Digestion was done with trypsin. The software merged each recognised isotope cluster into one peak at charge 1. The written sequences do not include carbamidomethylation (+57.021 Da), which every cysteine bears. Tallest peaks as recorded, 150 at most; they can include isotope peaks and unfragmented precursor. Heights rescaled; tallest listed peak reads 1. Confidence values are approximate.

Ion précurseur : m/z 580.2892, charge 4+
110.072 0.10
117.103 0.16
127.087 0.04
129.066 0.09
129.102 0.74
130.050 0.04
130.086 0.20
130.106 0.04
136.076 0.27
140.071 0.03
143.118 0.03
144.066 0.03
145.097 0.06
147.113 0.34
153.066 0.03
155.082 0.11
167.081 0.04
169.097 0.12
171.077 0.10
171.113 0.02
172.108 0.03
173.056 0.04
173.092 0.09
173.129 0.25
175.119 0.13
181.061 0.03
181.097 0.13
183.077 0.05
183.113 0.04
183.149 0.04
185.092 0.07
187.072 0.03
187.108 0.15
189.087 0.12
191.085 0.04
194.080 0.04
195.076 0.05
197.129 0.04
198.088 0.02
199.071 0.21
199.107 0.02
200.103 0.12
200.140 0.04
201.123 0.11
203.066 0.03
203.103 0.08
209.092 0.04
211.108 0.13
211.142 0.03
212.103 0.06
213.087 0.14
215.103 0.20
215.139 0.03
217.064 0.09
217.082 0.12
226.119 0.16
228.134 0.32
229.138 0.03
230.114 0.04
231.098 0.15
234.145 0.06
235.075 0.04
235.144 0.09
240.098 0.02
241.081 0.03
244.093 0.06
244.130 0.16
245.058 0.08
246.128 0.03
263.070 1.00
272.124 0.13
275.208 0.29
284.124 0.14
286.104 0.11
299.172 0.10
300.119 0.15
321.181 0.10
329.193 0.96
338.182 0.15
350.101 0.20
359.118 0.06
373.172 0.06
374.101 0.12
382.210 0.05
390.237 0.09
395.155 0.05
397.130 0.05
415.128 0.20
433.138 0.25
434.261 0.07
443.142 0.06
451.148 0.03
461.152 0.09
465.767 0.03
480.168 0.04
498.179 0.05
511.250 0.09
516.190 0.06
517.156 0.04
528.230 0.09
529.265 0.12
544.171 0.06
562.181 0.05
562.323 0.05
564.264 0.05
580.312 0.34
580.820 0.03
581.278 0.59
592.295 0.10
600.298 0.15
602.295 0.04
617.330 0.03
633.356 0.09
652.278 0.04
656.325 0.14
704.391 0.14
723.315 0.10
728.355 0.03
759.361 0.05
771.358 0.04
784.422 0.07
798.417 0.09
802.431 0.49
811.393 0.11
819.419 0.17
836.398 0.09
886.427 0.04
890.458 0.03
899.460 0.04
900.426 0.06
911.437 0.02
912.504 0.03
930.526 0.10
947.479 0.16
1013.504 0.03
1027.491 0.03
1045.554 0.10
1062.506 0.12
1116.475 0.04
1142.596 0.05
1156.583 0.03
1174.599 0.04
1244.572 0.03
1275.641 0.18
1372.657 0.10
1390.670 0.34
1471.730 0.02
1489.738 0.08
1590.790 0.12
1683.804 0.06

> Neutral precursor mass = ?
M = (m/z − 1.00728) × 4 = 2317.128 Da.

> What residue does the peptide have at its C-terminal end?
Lysine, symbol K.

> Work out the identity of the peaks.
y1-H2O = 129.102 | y1-NH3 = 130.086 | y1-H2O M+1 = 130.106 | y1 = 147.113 | y3-NH3++ = 187.108 | a2 = 200.140 | b2-NH3 = 211.108 | b2 = 228.134 | b2 M+1 = 229.138 | y4-H2O++ = 244.130 | y2 = 275.208 | b3 = 299.172 | EDK internal = 373.172 | b4-H2O = 382.210 | y3 = 390.237 | DTED internal = 461.152 | y8++ = 465.767 | b5-H2O = 511.250 | PLSDD internal = 528.230 | b5 = 529.265 | y5 = 592.295 | b6 = 600.298 | PLSDDK internal = 656.325 | b7 = 728.355 | y7-H2O = 784.422 | y7 = 802.431 | b8-H2O = 811.393 | y8 = 930.526 | y9 = 1045.554 | y10-H2O = 1156.583 | y10 = 1174.599 | y11 = 1275.641 | y12-H2O = 1372.657 | y12 = 1390.670 | y13-H2O = 1471.730 | y13 = 1489.738 | y14 = 1590.790

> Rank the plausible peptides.
VQATEAQTVDTEDKPLSDDKK [confident]

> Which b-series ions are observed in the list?
b2, b3, b5, b6 and b7.

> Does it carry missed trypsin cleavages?
The enzyme failed to cut after K20, giving a count of 1.

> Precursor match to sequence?
The mass error is -0.4 ppm, as the calculated m/z is 580.2894.

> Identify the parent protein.
Fasciclin-3 isoform X1 (LOC118280272, A0A9R0E2R3, Spodoptera frugiperda), residues 448 to 468 (other genes whose proteins hold it: 1).